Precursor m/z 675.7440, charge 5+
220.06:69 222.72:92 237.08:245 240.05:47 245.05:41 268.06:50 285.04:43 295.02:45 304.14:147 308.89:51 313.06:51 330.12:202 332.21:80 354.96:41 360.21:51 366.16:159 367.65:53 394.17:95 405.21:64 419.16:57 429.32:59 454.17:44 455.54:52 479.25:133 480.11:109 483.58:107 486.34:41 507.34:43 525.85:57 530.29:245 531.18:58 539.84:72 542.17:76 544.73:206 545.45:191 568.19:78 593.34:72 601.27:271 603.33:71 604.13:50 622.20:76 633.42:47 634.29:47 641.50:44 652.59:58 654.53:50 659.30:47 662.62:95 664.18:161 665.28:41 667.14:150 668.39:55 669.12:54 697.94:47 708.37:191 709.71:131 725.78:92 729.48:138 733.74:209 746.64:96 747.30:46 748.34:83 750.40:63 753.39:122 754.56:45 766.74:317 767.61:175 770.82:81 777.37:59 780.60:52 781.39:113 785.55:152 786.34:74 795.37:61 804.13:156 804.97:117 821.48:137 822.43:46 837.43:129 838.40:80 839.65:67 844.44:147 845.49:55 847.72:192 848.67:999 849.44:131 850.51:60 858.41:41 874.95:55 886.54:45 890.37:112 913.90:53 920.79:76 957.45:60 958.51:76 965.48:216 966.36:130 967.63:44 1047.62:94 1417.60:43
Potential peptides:
1. VHELNDEQLVALRDHIENNYQVEGDLRR (prob. 0.99)
PTMs: none; Calculated monoisotopic mass: 3373.6763 Da; Mass error: +2.2 ppm; Cleavages seen: 11 of 27; Protein: Small ribosomal subunit protein uS13 (rpsM, U1GDG8); Location: 45-72; Organism: Cutibacterium granulosum; Order not fixed by the main ion series: V1-H2, A11-Q21, V22-D25, L26-R28
Assignments:
mz,ion
222.72,y3^2+
237.08,b2
366.16,b3
419.16,b7^2+
479.25,b4
593.34,b5
708.37,b6
709.71,y17^3+ or b18^3+
733.74,y18^3+
766.74,y19^3+
837.43,b7
838.40,b7 13C
844.44,y7
845.49,y7 13C
965.48,b8
966.36,b8 13C

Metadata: Sample organism: Cutibacterium granulosum DSM 20700. Enzymatic digestion was performed using trypsin. For these measurements the instrument was Orbitrap Fusion Lumos and fragmentation was done by CID. Fragment m/z values are accurate only to about 0.5.